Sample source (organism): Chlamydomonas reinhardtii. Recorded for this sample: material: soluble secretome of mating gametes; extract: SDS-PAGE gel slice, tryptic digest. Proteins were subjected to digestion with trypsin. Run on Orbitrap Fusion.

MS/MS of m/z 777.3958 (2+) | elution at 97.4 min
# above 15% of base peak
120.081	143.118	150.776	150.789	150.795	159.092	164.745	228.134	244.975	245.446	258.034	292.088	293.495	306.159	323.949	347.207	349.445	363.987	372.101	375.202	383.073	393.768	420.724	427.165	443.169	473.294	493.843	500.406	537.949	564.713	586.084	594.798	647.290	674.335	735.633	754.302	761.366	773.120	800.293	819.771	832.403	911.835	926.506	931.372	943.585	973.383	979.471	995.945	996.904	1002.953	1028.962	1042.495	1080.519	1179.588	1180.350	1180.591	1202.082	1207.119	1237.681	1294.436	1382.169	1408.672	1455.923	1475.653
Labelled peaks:
- 120.081: Imm-F
- 143.118: a2
- 228.134: b3
- 347.207: a4
- 375.202: b4
- 674.335: y6
- 761.366: y7
- 832.403: y8
- 979.471: y9
- 1080.519: y10
Candidates, best first: {"GIGFVTFASPDSVEK": "99%"}
Theoretical neutral mass: 1552.7773 Da | Precursor mass error: -0.2 ppm | Explained intensity: 28% | Protein's organism: Chlamydomonas reinhardtii | Measured neutral mass: 1552.777 Da